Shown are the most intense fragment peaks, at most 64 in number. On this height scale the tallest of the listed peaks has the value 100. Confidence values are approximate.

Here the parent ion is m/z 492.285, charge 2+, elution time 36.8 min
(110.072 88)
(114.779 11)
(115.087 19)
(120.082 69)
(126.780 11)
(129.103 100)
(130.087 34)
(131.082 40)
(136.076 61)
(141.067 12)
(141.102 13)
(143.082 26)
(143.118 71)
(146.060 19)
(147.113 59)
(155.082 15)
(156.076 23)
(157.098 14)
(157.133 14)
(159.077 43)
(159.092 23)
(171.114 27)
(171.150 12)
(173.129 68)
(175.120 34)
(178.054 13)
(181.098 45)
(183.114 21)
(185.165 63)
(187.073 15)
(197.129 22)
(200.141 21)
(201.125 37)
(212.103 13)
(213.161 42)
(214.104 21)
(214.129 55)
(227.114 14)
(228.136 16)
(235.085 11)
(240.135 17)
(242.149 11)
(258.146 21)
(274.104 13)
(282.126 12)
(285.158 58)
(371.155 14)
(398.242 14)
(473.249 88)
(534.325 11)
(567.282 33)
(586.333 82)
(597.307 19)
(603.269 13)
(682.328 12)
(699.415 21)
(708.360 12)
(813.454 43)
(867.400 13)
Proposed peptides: {"GINILGSGPR": "very strong"}
Explained intensity: 26%; Bond coverage: 5 of 9; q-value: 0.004; From protein: Complement component C9 (c9, B8A565); Position in protein: 164-173; Species: Danio rerio
What each peak is: y1 175.12, y5 473.25, y6 586.33, y7 699.42, y8 813.45, b2 171.11, b3 285.16, b4 398.24, a2 143.12, internal-LGS-H2O 240.14, internal-LGS 258.15

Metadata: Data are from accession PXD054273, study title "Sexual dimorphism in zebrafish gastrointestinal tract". The origin of the sample is Danio rerio. The sample: material: gastrointestinal tract. The protease used was trypsin. Fragmentation by HCD; spectra measured on Q Exactive HF.